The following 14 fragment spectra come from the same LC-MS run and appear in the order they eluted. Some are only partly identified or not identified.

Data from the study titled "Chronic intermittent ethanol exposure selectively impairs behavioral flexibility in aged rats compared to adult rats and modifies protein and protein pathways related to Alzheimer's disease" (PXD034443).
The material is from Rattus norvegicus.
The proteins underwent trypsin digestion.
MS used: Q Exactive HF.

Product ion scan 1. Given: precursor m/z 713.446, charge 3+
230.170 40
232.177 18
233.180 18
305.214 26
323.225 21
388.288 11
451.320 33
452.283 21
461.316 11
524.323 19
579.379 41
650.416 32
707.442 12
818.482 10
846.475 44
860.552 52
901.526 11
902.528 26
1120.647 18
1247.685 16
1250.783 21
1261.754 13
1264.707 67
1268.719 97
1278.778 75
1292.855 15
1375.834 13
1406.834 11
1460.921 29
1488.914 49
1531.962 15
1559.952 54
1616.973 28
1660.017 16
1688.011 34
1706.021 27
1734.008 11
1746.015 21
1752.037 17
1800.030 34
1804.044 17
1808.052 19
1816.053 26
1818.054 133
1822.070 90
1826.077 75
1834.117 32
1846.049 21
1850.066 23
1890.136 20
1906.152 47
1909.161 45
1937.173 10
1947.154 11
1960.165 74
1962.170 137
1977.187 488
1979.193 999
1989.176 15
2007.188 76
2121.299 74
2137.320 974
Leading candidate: [TMTpro]-RAQGEK[TMTpro]PLAGAK[TMTpro]
Match probability: 90%
Not ruled out: none
Fragment annotation: whole tag 305.21, y(1) 451.32, b(1) 461.32, y(3) 579.38, y(4) 650.42, p-H2O+++ 707.44, a(5) 818.48, b(5) 846.48, y(6) 860.55, a(6) 1250.78, b(6)-NH3 1261.75, b(6) 1278.78, y(7) 1292.86, b(7) 1375.83, y(9)-H2O 1460.92, b(8) 1488.91, a(9) 1531.96, b(9) 1559.95, b(10) 1616.97, y(11)-H2O 1660.02, b(11) 1688.01

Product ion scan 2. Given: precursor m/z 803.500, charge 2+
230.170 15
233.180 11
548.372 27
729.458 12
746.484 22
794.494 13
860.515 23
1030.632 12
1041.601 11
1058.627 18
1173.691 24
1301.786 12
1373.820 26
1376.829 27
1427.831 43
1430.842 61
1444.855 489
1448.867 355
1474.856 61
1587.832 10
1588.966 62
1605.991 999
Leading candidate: [TMTpro]-SVVRPSGAPK[TMTpro]
Match probability: 60%
Not ruled out: none
Fragment annotation: y(2) 548.37, b(4)-NH3 729.46, b(4) 746.48, p-H2O++ 794.49, y(6) 860.52, a(8) 1030.63, b(8)-NH3 1041.60, b(8) 1058.63, p 1605.99

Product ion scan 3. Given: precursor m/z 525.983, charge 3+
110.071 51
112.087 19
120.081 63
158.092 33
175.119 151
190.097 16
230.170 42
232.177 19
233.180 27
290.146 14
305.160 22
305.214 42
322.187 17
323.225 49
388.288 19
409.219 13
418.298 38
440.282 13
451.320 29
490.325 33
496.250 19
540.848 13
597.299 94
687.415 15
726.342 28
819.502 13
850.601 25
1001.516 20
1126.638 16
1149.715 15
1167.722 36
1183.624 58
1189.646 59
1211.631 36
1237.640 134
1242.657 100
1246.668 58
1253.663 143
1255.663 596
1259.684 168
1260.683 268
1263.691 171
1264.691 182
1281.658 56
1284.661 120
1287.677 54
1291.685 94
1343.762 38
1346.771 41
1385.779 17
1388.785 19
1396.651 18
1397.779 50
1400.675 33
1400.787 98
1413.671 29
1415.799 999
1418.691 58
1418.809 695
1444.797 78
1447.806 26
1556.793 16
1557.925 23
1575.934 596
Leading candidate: [TMTpro]-LK[TMTpro]ETSSFR
Match probability: 90%
Not ruled out: none
Fragment annotation: Imm-R-NH3 112.09, Imm-F 120.08, y(1)-NH3 158.09, y(1) 175.12, y(5)-H2O++ 290.15, y(2)-NH3 305.16, whole tag 305.21, y(2) 322.19, y(3) 409.22, b(1) 418.30, b(3)++ 490.33, y(4) 496.25, b(4)++ 540.85, y(5) 597.30, y(6) 726.34, b(2) 850.60, b(5)-H2O 1149.72, b(5) 1167.72, p 1575.93

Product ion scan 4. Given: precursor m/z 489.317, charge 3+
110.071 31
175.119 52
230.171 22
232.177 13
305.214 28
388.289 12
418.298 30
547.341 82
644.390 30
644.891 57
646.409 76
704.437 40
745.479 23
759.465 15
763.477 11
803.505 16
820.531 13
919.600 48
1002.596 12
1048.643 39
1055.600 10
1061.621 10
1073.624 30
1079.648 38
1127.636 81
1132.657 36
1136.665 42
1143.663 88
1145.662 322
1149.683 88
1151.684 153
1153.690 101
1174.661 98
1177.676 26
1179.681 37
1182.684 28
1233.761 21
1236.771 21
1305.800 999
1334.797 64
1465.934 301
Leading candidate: [TMTpro]-LEVVNK[TMTpro]R
Match probability: 90%
Not ruled out: none
Fragment annotation: y(1) 175.12, whole tag 305.21, b(1) 418.30, b(2) 547.34, b(3) 646.41, y(3)-NH3 704.44, b(4) 745.48, y(4)-NH3 803.51, y(4) 820.53, y(5) 919.60, y(6) 1048.64, p 1465.93

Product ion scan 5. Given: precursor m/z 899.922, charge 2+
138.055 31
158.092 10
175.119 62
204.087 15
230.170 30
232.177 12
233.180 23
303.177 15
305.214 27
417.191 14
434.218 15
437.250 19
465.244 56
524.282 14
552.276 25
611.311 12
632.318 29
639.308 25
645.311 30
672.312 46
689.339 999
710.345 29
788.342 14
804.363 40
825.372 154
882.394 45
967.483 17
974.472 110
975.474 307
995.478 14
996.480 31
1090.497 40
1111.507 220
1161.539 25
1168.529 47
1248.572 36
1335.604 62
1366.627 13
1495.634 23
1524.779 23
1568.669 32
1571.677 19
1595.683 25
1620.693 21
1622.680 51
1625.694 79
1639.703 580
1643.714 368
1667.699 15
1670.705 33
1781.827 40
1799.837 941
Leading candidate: [TMTpro]-C[Carbamidomethyl]SSADGLDGPTMGAR
Match probability: 99%
Not ruled out: none
Fragment annotation: y(1)-NH3 158.09, y(1) 175.12, y(3) 303.18, whole tag 305.21, y(4)-NH3 417.19, y(4) 434.22, a(1) 437.25, b(1) 465.24, a(2) 524.28, b(2) 552.28, a(3) 611.31, y(6) 632.32, b(3) 639.31, y(7)-NH3 672.31, y(7) 689.34, b(4) 710.35, y(8) 804.36, b(5) 825.37, b(6) 882.39, a(7) 967.48, y(10) 974.47, b(7) 995.48

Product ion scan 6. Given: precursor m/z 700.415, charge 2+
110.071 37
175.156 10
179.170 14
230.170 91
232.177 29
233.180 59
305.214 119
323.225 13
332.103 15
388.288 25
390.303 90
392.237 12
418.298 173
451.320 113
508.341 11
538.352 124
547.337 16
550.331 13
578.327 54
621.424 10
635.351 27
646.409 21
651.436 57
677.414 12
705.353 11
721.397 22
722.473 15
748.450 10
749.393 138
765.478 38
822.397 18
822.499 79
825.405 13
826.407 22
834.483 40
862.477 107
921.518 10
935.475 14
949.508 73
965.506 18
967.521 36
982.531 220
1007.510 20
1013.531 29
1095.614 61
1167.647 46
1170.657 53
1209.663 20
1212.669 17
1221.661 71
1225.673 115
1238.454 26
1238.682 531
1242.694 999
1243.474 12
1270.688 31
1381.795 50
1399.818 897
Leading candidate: [TMTpro]-IC[Carbamidomethyl]GNLSK[TMTpro]
Match probability: 99%
Not ruled out: none
Fragment annotation: whole tag 305.21, C[Carbamidomethyl]GN internal 332.10, a(1) 390.30, b(1) 418.30, y(1) 451.32, y(2) 538.35, a(2) 550.33, b(2) 578.33, b(3) 635.35, y(3) 651.44, a(4) 721.40, y(4)-NH3 748.45, b(4) 749.39, y(4) 765.48, y(5) 822.50, a(5) 834.48, b(5) 862.48, a(6) 921.52, b(6) 949.51, y(6)-NH3 965.51, y(6) 982.53, p 1399.82

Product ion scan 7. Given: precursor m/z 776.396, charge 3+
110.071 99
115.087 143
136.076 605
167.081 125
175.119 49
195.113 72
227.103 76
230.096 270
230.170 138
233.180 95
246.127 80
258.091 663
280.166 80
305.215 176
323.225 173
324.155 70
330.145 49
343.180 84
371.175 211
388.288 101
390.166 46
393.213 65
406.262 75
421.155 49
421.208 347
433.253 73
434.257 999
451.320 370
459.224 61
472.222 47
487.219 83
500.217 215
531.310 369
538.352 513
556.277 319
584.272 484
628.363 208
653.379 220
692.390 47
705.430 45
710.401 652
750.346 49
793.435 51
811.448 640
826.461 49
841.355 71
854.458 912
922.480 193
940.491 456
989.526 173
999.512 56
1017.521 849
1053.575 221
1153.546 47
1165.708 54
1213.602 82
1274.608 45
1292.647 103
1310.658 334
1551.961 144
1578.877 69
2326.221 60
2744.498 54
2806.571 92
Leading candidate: [TMTpro]-EPPPEYPC[Carbamidomethyl]IETGDSK[TMTpro]
Match probability: 99%
Not ruled out: none
Fragment annotation: Imm-Y 136.08, PP internal 195.11, PE internal 227.10, PC[Carbamidomethyl]-CO internal 230.10, PC[Carbamidomethyl] internal 258.09, whole tag 305.22, PPE internal 324.16, PC[Carbamidomethyl]I internal 371.18, PEY internal 390.17, a(1) 406.26, YPC[Carbamidomethyl] internal 421.16, PPPE internal 421.21, b(1) 434.26, y(1) 451.32, PPEY internal 487.22, PC[Carbamidomethyl]IE internal 500.22, b(2) 531.31, y(2) 538.35, PPPEY internal 584.27, b(3) 628.36, y(3) 653.38, y(4)-H2O 692.39, y(4) 710.40, y(5)-H2O 793.44, y(5) 811.45, a(5) 826.46, b(5) 854.46, y(6)-H2O 922.48, y(6) 940.49, a(6) 989.53, b(6)-H2O 999.51, b(6) 1017.52, y(7) 1053.58, y(8) 1213.60, b(8) 1274.61, y(9)-H2O 1292.65, y(9) 1310.66

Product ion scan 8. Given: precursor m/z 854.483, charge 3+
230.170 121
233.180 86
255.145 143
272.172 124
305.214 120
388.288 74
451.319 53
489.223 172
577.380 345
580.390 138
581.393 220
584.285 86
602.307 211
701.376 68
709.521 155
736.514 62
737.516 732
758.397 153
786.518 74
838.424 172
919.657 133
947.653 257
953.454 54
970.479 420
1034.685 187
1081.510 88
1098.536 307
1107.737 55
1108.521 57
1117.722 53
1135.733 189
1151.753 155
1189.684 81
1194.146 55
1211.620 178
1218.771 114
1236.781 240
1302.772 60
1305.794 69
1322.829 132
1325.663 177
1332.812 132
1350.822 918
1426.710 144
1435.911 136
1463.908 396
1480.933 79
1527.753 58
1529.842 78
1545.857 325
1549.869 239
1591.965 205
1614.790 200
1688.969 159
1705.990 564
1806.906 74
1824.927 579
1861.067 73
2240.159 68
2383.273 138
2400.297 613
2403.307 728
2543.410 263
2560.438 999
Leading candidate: [TMTpro]-K[TMTpro]PISTTNLQDPGVLGC[Carbamidomethyl]PR
Match probability: 98%
Not ruled out: none
Fragment annotation: y(2)-NH3 255.15, y(2) 272.17, whole tag 305.21, y(4) 489.22, PGVLGC[Carbamidomethyl] internal 584.29, y(5) 602.31, y(6) 701.38, a(1) 709.52, b(1) 737.52, y(7) 758.40, y(8)-NH3 838.42, a(3) 919.66, b(3) 947.65, y(9)-NH3 953.45, y(9) 970.48, b(4) 1034.69, y(10)-NH3 1081.51, y(10) 1098.54, a(5) 1107.74, b(5)-H2O 1117.72, b(5) 1135.73, y(11) 1211.62, b(6)-H2O 1218.77, b(6) 1236.78, a(7) 1322.83, y(12) 1325.66, b(7)-H2O 1332.81, b(7) 1350.82, y(13) 1426.71, a(8) 1435.91, b(8) 1463.91, y(14) 1527.75, b(9) 1591.97, y(15) 1614.79, b(10)-H2O 1688.97, y(17)-H2O 1806.91, y(17) 1824.93, b(12) 1861.07

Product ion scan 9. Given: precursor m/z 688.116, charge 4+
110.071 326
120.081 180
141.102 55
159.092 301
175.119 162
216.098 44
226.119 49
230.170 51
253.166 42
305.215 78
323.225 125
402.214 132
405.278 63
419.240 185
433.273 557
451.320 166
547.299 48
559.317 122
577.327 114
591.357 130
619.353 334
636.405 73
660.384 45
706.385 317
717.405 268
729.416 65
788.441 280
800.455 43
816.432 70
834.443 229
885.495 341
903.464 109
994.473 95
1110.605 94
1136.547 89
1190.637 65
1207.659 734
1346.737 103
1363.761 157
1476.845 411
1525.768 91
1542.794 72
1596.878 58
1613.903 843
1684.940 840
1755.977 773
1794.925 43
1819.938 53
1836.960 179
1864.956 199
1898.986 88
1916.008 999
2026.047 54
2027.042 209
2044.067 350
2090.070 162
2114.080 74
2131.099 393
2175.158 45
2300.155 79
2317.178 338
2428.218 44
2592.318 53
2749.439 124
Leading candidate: [TMTpro]-QWSQC[Carbamidomethyl]AAHLRPPGAPAGLQPFR
Match probability: 99%
Not ruled out: none
Fragment annotation: Imm-H 110.07, Imm-F 120.08, Imm-W 159.09, y(1) 175.12, SQ internal 216.10, QP internal 226.12, whole tag 305.22, y(3)-NH3 402.21, a(1) 405.28, y(3) 419.24, b(1) 433.27, y(4) 547.30, a(2) 591.36, b(2) 619.35, y(5) 660.38, b(3) 706.39, y(6) 717.41, y(7) 788.44, b(4)-H2O 816.43, b(4) 834.44, y(8) 885.50, b(5) 994.47, y(11) 1110.61, b(7) 1136.55, y(12)-NH3 1190.64, y(12) 1207.66, y(13)-NH3 1346.74, y(13) 1363.76, y(14) 1476.85, b(10)-NH3 1525.77, b(10) 1542.79, y(15)-NH3 1596.88, y(15) 1613.90, y(16) 1684.94, y(17) 1755.98, a(14) 1836.96, b(14) 1864.96, y(18)-NH3 1898.99, y(18) 1916.01, y(19)-NH3 2027.04, y(19) 2044.07, b(17) 2090.07, y(20)-NH3 2114.08, y(20) 2131.10, y(21)-NH3 2300.16, y(21) 2317.18, p 2749.44

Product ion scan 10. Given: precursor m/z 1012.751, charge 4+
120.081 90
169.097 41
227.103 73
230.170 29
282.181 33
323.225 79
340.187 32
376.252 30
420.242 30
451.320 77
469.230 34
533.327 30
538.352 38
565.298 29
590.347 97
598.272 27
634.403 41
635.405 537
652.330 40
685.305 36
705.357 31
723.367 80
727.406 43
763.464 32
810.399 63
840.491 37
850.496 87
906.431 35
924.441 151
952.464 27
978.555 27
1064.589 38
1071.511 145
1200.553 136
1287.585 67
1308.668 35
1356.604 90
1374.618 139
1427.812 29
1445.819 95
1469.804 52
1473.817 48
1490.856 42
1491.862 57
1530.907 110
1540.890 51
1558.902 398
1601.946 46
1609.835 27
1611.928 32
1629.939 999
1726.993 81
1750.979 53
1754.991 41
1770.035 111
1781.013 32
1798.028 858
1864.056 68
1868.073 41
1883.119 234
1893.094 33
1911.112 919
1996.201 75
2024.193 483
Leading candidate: [TMTpro]-EMSASNFESSPEIEESPAVLSTLDQSQSQPSK[TMTpro]
Match probability: 99%
Not ruled out: none
Fragment annotation: Imm-F 120.08, PEI internal 340.19, y(1) 451.32, PEIE internal 469.23, y(2) 538.35, b(2) 565.30, PEIEE internal 598.27, y(3) 635.41, b(3) 652.33, PEIEES internal 685.31, b(4)-H2O 705.36, b(4) 723.37, y(4) 763.46, b(5) 810.40, y(5) 850.50, b(6)-H2O 906.43, b(6) 924.44, y(6) 978.56, b(7) 1071.51, b(8) 1200.55, b(9) 1287.59, y(9) 1308.67, b(10)-H2O 1356.60, b(10) 1374.62, y(12) 1609.84

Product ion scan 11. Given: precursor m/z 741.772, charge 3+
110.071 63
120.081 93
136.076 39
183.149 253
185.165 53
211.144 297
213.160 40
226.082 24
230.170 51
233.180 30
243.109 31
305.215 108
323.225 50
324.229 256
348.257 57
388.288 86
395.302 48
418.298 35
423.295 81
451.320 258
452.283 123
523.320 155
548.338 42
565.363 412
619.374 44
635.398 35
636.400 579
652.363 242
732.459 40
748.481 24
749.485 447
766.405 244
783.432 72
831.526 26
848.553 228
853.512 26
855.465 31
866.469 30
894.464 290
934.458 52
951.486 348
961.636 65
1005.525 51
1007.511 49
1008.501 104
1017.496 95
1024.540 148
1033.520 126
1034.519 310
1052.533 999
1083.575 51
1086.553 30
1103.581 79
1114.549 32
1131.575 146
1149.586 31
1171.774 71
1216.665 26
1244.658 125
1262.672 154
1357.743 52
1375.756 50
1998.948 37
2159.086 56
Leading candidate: [TMTpro]-FAENQGTPLLVIANK[TMTpro]
Match probability: 99%
Not ruled out: none
Fragment annotation: Imm-F 120.08, PL-CO internal 183.15, LV-CO internal 185.17, PL internal 211.14, LV internal 213.16, NQ internal 243.11, whole tag 305.22, PLL internal 324.23, PLLV internal 423.30, y(1) 451.32, b(1) 452.28, b(2) 523.32, y(2)-NH3 548.34, y(2) 565.36, y(3)-NH3 619.37, y(3) 636.40, b(3) 652.36, y(4)-NH3 732.46, y(4) 749.49, b(4) 766.41, y(5)-NH3 831.53, y(5) 848.55, a(5) 866.47, b(5) 894.46, b(6)-NH3 934.46, b(6) 951.49, y(6) 961.64, a(7) 1024.54, b(7)-H2O 1034.52, b(7) 1052.53, b(8)-H2O 1131.58, b(8) 1149.59, y(8) 1171.77, b(9)-H2O 1244.66, b(9) 1262.67, b(10)-H2O 1357.74, b(10) 1375.76

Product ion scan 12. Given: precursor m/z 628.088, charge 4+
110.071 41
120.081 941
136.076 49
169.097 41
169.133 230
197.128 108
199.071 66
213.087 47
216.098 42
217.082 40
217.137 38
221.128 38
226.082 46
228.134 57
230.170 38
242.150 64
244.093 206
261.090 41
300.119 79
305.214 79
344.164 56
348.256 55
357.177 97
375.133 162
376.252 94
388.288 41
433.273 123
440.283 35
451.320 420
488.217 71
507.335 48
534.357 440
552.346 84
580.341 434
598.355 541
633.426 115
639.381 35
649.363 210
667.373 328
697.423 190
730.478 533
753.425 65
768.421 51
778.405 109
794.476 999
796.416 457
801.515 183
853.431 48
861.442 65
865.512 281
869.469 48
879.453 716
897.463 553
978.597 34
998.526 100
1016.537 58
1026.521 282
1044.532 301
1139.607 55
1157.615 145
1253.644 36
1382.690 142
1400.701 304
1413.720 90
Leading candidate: [TMTpro]-AGFSETFLNEMIAPVM[Oxidation]K[TMTpro]
Match probability: 99%
Not ruled out: none
Fragment annotation: Imm-F 120.08, AP internal 169.10, PV-CO internal 169.13, PV internal 197.13, SE-H2O internal 199.07, NE-CO internal 216.10, SE internal 217.08, NE-H2O internal 226.08, LN internal 228.13, NE internal 244.09, EM internal 261.09, whole tag 305.21, PVM[Oxidation] internal 344.16, a(1) 348.26, LNE internal 357.18, NEM internal 375.13, b(1) 376.25, b(2) 433.27, y(1) 451.32, LNEM internal 488.22, y(2)-CH4SO 534.36, a(3) 552.35, b(3) 580.34, y(2) 598.36, y(3)-CH4SO 633.43, a(4) 639.38, b(4)-H2O 649.36, b(4) 667.37, y(3) 697.42, y(4)-CH4SO 730.48, a(5) 768.42, b(5)-H2O 778.41, y(4) 794.48, b(5) 796.42, y(5)-CH4SO 801.52, y(5) 865.51, a(6) 869.47, b(6)-H2O 879.45, b(6) 897.46, y(6) 978.60, a(7) 1016.54, b(7)-H2O 1026.52, b(7) 1044.53, b(8)-H2O 1139.61, b(8) 1157.62, b(9)-H2O 1253.64, b(10)-H2O 1382.69, b(10) 1400.70

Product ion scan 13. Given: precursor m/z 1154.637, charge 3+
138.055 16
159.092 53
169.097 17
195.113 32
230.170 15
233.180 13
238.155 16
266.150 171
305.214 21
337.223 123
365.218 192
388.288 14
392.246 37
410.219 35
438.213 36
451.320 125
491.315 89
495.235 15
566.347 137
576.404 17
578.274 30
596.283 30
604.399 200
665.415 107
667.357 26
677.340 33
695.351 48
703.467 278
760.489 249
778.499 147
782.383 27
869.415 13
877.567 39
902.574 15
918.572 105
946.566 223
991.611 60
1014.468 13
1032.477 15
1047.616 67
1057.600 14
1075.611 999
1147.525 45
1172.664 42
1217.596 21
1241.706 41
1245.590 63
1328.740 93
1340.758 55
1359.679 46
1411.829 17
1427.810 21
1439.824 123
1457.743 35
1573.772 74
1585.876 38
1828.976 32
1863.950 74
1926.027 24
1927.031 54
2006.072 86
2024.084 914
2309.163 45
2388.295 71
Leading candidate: [TMTpro]-SVIVGWEPPAVPPGWGTVSSYNVLVDK[TMTpro]
Match probability: 99%
Not ruled out: none
Fragment annotation: Imm-W 159.09, PA internal 169.10, PP internal 195.11, PPA internal 266.15, whole tag 305.21, PPAV internal 365.22, b(1) 392.25, PPGW internal 438.21, y(1) 451.32, b(2) 491.32, PPGWG internal 495.24, y(2) 566.35, a(3) 576.40, PPGWGT internal 596.28, b(3) 604.40, y(3) 665.42, b(4) 703.47, b(5) 760.49, y(4) 778.50, y(5) 877.57, a(6) 918.57, b(6) 946.57, y(6) 991.61, a(7) 1047.62, b(7)-H2O 1057.60, b(7) 1075.61, b(8) 1172.66, y(8) 1241.71, y(9) 1328.74, b(10) 1340.76, a(11) 1411.83, y(10) 1427.81, b(11) 1439.82, y(12) 1585.88, y(14) 1828.98, y(15) 1926.03, y(15) 13C 1927.03, y(16)-NH3 2006.07

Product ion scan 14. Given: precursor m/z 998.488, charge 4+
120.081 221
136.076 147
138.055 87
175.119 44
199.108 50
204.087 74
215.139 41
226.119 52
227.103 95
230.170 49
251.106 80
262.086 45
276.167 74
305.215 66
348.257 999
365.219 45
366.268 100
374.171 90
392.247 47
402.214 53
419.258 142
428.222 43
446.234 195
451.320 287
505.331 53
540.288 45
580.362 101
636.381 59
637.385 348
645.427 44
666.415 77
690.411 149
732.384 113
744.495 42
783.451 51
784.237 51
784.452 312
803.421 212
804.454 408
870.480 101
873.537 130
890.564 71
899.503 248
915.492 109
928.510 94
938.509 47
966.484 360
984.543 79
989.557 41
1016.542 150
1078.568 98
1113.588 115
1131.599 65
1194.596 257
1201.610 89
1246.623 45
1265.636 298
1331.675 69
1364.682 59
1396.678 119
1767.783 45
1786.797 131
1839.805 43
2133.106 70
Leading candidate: [TMTpro]-NPTDAYLDAMM[Oxidation]NEAPGPINFTMFLTMFGEK[TMTpro]
Match probability: 70%
Not ruled out: [TMTpro]-NPTDAYLDAMMNEAPGPINFTM[Oxidation]FLTMFGEK[TMTpro] (15%); [TMTpro]-NPTDAYLDAM[Oxidation]MNEAPGPINFTMFLTMFGEK[TMTpro] (5%)
Too few site-determining ions to place the modification firmly.
Fragment annotation for the leading candidate: Imm-F 120.08, Imm-Y 136.08, PT internal 199.11, LT internal 215.14, APG internal 226.12, M[Oxidation]N internal 262.09, whole tag 305.22, PGPI internal 365.22, b(1) 419.26, y(1) 451.32, y(2) 580.36, y(3) 637.39, b(4) 732.38, y(4) 784.45, b(5) 803.42, y(5) 915.49, b(6) 966.48, y(6) 1016.54, b(8) 1194.60, b(9) 1265.64, b(10) 1396.68, b(13) 1786.80